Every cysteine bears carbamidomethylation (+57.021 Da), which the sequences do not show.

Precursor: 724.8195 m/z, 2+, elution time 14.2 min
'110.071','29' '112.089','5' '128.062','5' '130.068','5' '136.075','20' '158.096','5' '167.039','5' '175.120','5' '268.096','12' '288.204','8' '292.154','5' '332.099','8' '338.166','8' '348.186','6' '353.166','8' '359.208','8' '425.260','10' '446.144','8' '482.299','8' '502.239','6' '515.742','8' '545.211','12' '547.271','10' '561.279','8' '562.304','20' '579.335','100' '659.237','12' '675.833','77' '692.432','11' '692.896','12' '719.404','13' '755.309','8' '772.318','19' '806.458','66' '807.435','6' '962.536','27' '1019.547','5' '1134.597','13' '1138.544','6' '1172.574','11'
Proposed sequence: S[Phospho]M[Oxidation]DGGVNLPGHLR (confidence 99%)
Calculated mass: 1447.6279 Da; Error: -2.4 ppm; Matched intensity: 66%; Bonds covered: 8 of 12; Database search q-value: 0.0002
Ion assignments: 110.07 Imm-H; 175.12 y1; 288.20 y2; 425.26 y3; 545.21 b6-H3PO4; 562.30 y5-NH3; 579.34 y5; 659.24 b7-H3PO4; 675.83 p-H3PO4 2+; 692.43 y6; 772.32 b8-H3PO4; 806.46 y7; 962.54 y9; 1134.60 y11

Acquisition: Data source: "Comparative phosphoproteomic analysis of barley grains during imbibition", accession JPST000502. The sample: organism: Hordeum vulgare; strain: Golden Promise; material: embryo; extract: phosphopeptide enrichment (HAMMOC, titania). Digestion enzyme: trypsin. Tandem mass spectra were obtained on TripleTOF 5600.